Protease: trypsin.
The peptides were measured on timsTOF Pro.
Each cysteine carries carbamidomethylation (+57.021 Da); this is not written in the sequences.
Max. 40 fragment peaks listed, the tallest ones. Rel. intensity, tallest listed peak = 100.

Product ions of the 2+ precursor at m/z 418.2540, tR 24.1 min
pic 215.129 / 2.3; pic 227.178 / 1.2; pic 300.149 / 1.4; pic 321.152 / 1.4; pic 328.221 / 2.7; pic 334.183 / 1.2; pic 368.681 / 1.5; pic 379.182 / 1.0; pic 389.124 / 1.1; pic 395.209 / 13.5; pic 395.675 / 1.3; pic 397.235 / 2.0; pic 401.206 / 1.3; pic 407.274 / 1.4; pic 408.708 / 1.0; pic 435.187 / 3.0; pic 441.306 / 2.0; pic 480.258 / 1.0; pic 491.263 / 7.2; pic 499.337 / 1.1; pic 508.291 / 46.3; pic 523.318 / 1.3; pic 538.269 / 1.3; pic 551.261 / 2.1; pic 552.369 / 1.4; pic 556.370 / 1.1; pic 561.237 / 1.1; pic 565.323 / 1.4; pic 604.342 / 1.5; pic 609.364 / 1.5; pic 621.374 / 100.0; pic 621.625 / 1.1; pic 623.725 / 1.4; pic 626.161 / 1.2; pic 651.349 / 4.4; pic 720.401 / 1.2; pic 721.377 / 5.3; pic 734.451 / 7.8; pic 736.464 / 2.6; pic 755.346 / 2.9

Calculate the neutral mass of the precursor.
834.493 Da, found by subtracting 1.00728 from the m/z and multiplying the difference by 2.

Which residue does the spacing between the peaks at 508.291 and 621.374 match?
The residue mass of leucine or isoleucine (L/I) is 113.084, which matches the gap of 113.083.

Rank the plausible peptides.
TLLLGYR, probability 90%

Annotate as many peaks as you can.
621.374 -> y5; 508.291 -> y4; 395.209 -> y3; 734.451 -> y6; 491.263 -> y4-NH3; 328.221 -> b3; 441.306 -> b4; 604.342 -> y5-NH3; 321.152 -> y2-NH3

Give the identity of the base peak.
The ion y5 gives the peak at m/z 621.374; it corresponds to the last 5 residues (LLGYR), charge 1+.

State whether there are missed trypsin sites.
No.

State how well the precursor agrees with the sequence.
Taking 418.2554 as the calculated m/z, the error equals -3.5 ppm.